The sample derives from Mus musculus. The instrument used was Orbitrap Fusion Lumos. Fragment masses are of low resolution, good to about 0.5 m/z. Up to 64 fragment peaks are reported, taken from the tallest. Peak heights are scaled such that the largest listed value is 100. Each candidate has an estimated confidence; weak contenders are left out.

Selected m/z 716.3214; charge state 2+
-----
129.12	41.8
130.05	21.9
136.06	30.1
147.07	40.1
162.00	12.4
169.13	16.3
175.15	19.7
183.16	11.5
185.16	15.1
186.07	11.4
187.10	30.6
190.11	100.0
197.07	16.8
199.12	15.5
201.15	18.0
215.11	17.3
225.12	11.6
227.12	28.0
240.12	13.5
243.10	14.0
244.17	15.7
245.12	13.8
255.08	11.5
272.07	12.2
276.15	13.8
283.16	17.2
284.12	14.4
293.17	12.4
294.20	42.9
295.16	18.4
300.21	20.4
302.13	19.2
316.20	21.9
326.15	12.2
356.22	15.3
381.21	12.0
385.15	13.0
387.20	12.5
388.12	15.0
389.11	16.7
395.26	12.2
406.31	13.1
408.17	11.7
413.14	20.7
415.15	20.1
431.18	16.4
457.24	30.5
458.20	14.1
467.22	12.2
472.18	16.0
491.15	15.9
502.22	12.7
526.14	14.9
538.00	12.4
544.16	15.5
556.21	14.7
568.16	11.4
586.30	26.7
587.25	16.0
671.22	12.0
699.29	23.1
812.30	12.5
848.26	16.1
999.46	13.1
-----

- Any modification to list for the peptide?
  The answer is yes: acetylation on the N-terminus and oxidation on M1.

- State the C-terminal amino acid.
  Lysine (K)

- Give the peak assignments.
  147.07 is y1 +K, 294.20 is y2 +F, 457.24 is y3 +Y, 586.30 is y4 +E, 699.29 is y5 +I, 190.11 is b1 +(+42.01)-M(+15.99), 491.15 is b4 +EDG, 129.12 is y1-H2O, 276.15 is y2-H2O, 162.00 is a1, 136.06 is Y immonium

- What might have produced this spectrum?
  1) (+42.01)-M(+15.99)EDGELIEYFK (99%)

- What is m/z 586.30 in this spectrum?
  It is y4 at m/z 586.30: the last 4 residues (EYFK), charge 1+.

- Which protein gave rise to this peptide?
  Translation initiation factor eIF2B subunit alpha (Eif2b1, Q99LC8), residues 1 to 11.

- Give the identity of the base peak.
  The m/z 190.11 peak is b1, meaning the first residue (M), charge 1+.

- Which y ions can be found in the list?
  y1, y2, y3, y4 and y5.